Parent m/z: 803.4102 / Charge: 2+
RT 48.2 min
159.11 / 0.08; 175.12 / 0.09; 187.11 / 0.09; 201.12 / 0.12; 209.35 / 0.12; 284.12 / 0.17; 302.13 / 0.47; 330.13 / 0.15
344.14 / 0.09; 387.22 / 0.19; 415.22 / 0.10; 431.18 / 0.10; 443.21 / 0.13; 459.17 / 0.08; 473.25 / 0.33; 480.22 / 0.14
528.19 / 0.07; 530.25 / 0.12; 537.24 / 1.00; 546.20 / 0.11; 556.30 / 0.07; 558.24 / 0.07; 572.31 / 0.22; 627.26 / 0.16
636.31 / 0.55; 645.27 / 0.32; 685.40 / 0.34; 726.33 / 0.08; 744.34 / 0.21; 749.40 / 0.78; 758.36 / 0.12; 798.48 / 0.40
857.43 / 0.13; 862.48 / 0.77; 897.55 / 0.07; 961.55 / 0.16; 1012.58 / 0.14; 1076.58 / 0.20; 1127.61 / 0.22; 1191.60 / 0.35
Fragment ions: y1 +R 175.12 | y4 +GM(ox)T 480.22 | y5 +G 537.24 | y6 +V 636.31 | y7 +L 749.40 | y8 +I 862.48 | y9 +V 961.55 | y10 +D 1076.58 | y11 +D 1191.60 | b2 +VS 187.11 | b3 +D 302.13 | b4 +I 415.22 | b5 +D 530.25 | b6 +D 645.27 | b7 +V 744.34 | b8 +I 857.43 | y5-CH4SO 473.25 | y6-CH4SO 572.31 | y7-CH4SO 685.40 | y8-CH4SO 798.48 | y9-CH4SO 897.55 | y10-CH4SO 1012.58 | y11-CH4SO 1127.61 | b3-H2O 284.12 | b6-H2O 627.26 | b7-H2O 726.33 | a2 159.11 | a4 387.22 | int(DDV) 330.13 | int(DID) 344.14 | int(SDID) 431.18 | int(IDDV) 443.21 | int(DIDD) 459.17
Potential peptides:
1) VSDIDDVILVGGM(ox)TR - near certain
Mods: oxidation on M13 | Matched intensity: 93% | Cleavages seen: 11 of 14 | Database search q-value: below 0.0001 | Organism: Cupriavidus necator | Precursor neutral mass: 1604.806 Da | Order taken from the database: V1-S2, G12-T14

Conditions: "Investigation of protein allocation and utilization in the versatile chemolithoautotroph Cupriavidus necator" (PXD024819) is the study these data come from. Origin (species): Cupriavidus necator H16. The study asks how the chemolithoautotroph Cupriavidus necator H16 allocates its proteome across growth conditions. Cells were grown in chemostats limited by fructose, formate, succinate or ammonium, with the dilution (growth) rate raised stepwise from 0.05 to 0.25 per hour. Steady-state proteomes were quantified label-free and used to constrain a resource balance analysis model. Protease for the digest: trypsin. Run on Q Exactive HF, fragmented with HCD.